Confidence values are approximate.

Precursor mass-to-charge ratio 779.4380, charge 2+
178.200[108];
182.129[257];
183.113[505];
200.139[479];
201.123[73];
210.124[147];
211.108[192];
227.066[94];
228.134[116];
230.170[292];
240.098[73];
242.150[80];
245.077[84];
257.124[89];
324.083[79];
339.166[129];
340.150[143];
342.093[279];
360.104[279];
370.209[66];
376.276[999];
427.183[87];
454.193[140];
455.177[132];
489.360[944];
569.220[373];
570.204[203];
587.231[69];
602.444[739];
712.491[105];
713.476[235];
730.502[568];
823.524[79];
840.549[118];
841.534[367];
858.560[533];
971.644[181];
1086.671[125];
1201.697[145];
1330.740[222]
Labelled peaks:
376.276 → y1
489.360 → y2
602.444 → y3
730.502 → y4
858.560 → y5
971.644 → y6
1086.671 → y7
1201.697 → y8
1330.740 → y9
228.134 → b2
587.231 → b5
712.491 → y4-H2O
713.476 → y4-NH3
841.534 → y5-NH3
210.124 → b2-H2O
211.108 → b2-NH3
339.166 → b3-H2O
340.150 → b3-NH3
454.193 → b4-H2O
455.177 → b4-NH3
569.220 → b5-H2O
570.204 → b5-NH3
200.139 → a2
227.066 → ED-H2O internal
242.150 → IQ internal
245.077 → ED internal
257.124 → QQ internal
342.093 → EDD-H2O internal
360.104 → EDD internal
370.209 → IQQ internal
230.170 → tag ion
Suggested sequence: QVEDDIQQLLK[TMT6plex] [99%]
Mods: a TMT 6/10/11-plex tag on K11
Theoretical neutral mass: 1556.8613 Da
Protein: 26S proteasome regulatory subunit 7 (Psmc2, P46471)
Species: Mus musculus
Residues the ladder does not order: Q1-V2

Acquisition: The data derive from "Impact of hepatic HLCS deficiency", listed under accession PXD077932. The sample analysed here came from Mus musculus. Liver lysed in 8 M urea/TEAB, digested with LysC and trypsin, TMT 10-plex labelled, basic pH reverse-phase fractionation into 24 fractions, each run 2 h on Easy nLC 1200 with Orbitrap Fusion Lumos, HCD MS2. Enzyme: trypsin. Instrument and fragmentation method: Orbitrap Fusion Lumos, HCD.